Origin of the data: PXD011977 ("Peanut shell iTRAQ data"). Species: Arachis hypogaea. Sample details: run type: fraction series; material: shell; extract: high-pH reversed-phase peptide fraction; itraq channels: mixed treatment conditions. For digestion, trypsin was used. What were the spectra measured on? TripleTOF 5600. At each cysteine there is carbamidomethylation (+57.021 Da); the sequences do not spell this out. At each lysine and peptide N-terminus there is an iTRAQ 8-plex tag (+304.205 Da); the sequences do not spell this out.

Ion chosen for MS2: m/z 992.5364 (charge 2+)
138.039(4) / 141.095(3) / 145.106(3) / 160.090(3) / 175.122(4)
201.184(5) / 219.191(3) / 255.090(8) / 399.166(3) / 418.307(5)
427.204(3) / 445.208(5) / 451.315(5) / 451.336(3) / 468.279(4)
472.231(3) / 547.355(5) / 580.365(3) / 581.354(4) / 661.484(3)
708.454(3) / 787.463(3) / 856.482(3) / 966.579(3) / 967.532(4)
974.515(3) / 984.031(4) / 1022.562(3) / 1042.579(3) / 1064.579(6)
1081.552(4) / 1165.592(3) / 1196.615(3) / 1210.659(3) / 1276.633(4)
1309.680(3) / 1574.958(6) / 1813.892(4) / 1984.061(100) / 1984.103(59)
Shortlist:
1) LEQLDDEEHILGIR: good
Monoisotopic mass: 1983.0580 Da | Error: +0.1 ppm | Matched intensity: 41% | Bonds covered: 4 of 13 | Measured neutral mass: 1983.058 Da | Order taken from the database: L1-Q3, L4-D5, D6-E8, H9-I13
Assigned peaks: 175.122 y1 | 708.454 y6 | 984.031 parent-NH3++ | 1081.552 y9 | 1276.633 b8 | 1309.680 y11 | 1984.061 parent